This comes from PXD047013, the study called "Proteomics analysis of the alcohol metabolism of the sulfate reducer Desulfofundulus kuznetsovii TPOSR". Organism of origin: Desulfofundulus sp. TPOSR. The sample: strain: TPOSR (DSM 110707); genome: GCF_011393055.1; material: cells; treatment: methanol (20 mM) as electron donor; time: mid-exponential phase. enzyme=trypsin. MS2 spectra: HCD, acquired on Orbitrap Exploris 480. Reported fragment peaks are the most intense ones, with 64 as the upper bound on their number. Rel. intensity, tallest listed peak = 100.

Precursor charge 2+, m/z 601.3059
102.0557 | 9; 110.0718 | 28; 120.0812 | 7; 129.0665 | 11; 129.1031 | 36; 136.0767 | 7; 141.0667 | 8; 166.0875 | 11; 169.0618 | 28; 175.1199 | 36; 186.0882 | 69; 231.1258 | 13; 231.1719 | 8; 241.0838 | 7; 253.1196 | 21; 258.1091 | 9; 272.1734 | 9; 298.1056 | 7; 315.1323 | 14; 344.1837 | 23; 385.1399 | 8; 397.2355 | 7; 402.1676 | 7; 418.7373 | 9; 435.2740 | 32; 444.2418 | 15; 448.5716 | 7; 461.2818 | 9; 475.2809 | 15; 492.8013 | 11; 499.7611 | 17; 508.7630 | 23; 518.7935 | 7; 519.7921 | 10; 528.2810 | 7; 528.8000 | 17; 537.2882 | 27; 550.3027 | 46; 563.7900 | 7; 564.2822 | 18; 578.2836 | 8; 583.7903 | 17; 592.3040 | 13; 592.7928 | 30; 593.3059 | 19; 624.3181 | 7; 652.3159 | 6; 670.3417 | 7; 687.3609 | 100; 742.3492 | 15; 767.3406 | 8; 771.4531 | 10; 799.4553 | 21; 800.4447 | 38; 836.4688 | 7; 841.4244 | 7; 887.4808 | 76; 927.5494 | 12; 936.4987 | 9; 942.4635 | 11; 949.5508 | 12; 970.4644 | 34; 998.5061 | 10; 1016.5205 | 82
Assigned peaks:
mz,ion
102.0557,imm. E
110.0718,imm. H
120.0812,imm. F
169.0618,b2-NH3
175.1199,y1
186.0882,b2
258.1091,int(QE)
298.1056,b3-NH3
315.1323,b3
344.1837,y5++
385.1399,b4-NH3
402.1676,b4
435.2740,y3
444.2418,y7++
499.7611,y8-H2O++
508.7630,y8++
550.3027,y4
563.7900,y9-H2O++
564.2822,y9-NH3++
592.3040,parent-H2O++
592.7928,parent-NH3++
652.3159,b6
670.3417,y5-NH3
687.3609,y5
767.3406,b7
800.4447,y6
887.4808,y7
998.5061,y8-H2O
1016.5205,y8
Best candidate: GQESLHDFIR (prob. 99%)
Modifications: none | Chemical formula: C52H80N16O17 | Calculated mass: 1200.5887 Da | Share of listed intensity explained: 64% | Bonds covered: 7 of 9 | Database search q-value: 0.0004 | From protein: Uncharacterized protein (SAMN02745219_03191, A0A1M6LMI8) | Observed mass: 1200.597 Da | Cleavage: one end was not made by the enzyme | Residues whose order the peaks leave open: G1-Q2, F8-I9